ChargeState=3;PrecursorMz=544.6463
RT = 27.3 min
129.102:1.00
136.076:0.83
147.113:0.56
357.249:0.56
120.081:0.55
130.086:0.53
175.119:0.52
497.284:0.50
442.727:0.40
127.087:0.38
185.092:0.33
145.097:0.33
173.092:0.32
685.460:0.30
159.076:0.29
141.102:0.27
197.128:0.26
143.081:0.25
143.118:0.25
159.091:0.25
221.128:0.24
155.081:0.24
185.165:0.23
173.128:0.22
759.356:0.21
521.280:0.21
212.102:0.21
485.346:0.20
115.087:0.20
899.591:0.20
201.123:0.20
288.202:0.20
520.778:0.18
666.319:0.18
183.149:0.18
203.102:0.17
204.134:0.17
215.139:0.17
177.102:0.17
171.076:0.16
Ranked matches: {"ATTTGATETLTVKPIK": "90%"}
Mods: none
Molecular formula: C71H126N18O25
Theoretical neutral mass: 1630.9142 Da
Precursor error: +1.8 ppm
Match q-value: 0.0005
Organism: Phaeodactylum tricornutum
Neutral mass: 1630.917 Da
Interpreted peaks: y1-H2O+ at 129.102 | y1+ at 147.113 | y3+ at 357.249 | y1-NH3+ at 130.086 | a2+ at 145.097 | b2+ at 173.092 | y6+ at 685.460 | b2-H2O+ at 155.081 | y4+ at 485.346 | y8+ at 899.591

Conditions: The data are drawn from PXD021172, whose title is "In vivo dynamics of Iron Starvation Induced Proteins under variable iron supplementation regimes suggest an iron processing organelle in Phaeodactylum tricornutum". Biological source: Phaeodactylum tricornutum. Recorded for this sample: material: cells. Digestion enzyme: trypsin. Recorded on Q Exactive Plus.